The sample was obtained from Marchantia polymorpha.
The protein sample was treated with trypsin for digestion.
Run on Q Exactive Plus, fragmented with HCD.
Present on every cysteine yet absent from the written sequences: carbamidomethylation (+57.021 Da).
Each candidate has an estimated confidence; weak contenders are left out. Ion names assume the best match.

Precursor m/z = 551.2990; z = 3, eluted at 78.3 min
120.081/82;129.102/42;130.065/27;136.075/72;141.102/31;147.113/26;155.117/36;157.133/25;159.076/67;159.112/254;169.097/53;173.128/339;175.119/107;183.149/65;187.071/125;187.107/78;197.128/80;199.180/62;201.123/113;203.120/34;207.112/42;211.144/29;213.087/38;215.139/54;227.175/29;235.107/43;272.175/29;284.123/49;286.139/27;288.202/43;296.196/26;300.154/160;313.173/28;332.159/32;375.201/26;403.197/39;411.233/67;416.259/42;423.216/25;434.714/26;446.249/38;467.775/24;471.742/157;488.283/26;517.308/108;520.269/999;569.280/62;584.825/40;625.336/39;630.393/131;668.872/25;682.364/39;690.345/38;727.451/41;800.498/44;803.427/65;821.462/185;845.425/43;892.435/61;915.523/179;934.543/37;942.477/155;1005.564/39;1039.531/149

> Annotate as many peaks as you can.
y1+ = 175.119; y4+ = 488.283; y5+ = 625.336; y5++ = 313.173; y7+ = 821.462; y7++ = 411.233; y8+ = 934.543; y8++ = 467.775; y10++ = 584.825; y12++ = 668.872; y12+++ = 446.249; b2+ = 201.123; a2+ = 173.128; DPA internal = 284.123; PAY internal = 332.159; PAYA internal = 403.197; immonium Y = 136.075

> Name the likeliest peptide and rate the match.
SIDPAYALPVHVVDR (confidence 0.98)
Looks chimeric with: DAIITVPPYLGHAER, 3+, precursor 551.30. Ions: b2+ = 187.071; b3+ = 300.154; y5+ = 569.280; y6+ = 682.364; y7+ = 845.425; y8+ = 942.477; y9+ = 1039.531